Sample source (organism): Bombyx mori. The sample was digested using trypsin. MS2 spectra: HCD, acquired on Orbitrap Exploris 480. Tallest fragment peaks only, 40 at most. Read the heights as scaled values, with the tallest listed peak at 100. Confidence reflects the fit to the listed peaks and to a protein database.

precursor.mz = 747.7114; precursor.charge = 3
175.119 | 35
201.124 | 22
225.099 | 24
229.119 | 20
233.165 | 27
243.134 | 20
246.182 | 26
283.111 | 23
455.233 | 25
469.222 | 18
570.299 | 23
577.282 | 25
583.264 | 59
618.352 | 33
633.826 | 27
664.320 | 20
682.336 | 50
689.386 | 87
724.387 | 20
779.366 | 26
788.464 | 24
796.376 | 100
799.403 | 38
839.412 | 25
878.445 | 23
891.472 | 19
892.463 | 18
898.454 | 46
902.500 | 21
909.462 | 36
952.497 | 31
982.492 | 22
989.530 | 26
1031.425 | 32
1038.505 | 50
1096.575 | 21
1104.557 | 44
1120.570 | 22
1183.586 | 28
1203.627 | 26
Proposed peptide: HSPFNVNIEVDSNVASDAVVK
Confidence in the match: 99%
Alternative assignments: none
Modified residues: none; Elemental formula: C97H153N27O34; Matched intensity: 58%; Cleavages seen: 13 of 20; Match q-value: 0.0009; Observed mass: 2240.112 Da; Termini: one end was not made by the enzyme; Stretches of unproven order: H1-S2, P3-F4, N13-V14, S16-V19, V20-K21
Fragment matches:
175.119 | 35 <?>
201.124 | 22 <internal EV-CO>
225.099 | 24 <b2>
229.119 | 20 <internal EV>
233.165 | 27 <?>
243.134 | 20 <internal IE>
246.182 | 26 <y2>
283.111 | 23 <?>
455.233 | 25 <b8++>
469.222 | 18 <b4>
570.299 | 23 <?>
577.282 | 25 <?>
583.264 | 59 <b5>
618.352 | 33 <y6>
633.826 | 27 <?>
664.320 | 20 <b6-H2O>
682.336 | 50 <b6>
689.386 | 87 <y7>
724.387 | 20 <?>
779.366 | 26 <?>
788.464 | 24 <?>
796.376 | 100 <b7>
799.403 | 38 <?>
839.412 | 25 <?>
878.445 | 23 <y17-NH3++>
891.472 | 19 <?>
892.463 | 18 <?>
898.454 | 46 <?>
902.500 | 21 <y9>
909.462 | 36 <b8>
952.497 | 31 <?>
982.492 | 22 <?>
989.530 | 26 <y10>
1031.425 | 32 <?>
1038.505 | 50 <b9>
1096.575 | 21 <?>
1104.557 | 44 <y11>
1120.570 | 22 <?>
1183.586 | 28 <?>
1203.627 | 26 <y12>